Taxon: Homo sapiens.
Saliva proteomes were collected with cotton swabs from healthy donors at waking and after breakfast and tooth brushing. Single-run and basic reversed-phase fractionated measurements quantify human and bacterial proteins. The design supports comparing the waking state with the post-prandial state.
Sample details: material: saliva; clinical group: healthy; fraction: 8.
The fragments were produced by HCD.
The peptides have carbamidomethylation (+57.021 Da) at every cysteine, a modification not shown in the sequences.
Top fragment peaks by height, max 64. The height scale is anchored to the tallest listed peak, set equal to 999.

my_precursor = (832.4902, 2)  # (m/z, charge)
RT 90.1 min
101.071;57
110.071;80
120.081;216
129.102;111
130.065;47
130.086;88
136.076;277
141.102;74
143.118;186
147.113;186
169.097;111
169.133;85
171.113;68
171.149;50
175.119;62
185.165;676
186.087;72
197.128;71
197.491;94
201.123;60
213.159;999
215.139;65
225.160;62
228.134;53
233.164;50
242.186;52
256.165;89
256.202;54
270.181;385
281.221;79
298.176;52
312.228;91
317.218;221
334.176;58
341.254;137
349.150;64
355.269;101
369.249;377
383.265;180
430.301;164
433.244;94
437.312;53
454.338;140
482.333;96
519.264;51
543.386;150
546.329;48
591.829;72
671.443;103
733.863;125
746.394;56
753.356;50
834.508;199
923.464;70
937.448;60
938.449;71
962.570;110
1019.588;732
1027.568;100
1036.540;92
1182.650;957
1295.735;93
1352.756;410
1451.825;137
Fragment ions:
mz,ion
147.113,y1
317.218,y3
430.301,y4
543.386,y5
671.443,y6
834.508,y7
962.570,y8
1019.588,y9
1182.650,y10
591.829,y10 2+
1295.735,y11
1352.756,y12
1451.825,y13
213.159,b2
312.228,b3
369.249,b4
482.333,b5
129.102,y1-H2O
130.086,y1-NH3
242.186,y2-H2O
185.165,a2
341.254,a4
454.338,a5
143.118,int(GI-CO)
171.113,int(GI)
186.087,int(GQ)
270.181,int(LVG)
334.176,int(GIY)
349.150,int(YGQ)
383.265,int(LVGI)
433.244,int(VGIY)
101.071,Imm-Q
136.076,Imm-Y
Putative IDs:
1) VLVGIYGQYQLLGIK - 0.99
Elemental formula: C80H130N18O20
Theoretical neutral mass: 1662.9709 Da
Precursor mass error: -3.0 ppm
Share of listed intensity explained: 77%
Precursor neutral mass: 1662.966 Da
Order taken from the database: V1-L2, G13-I14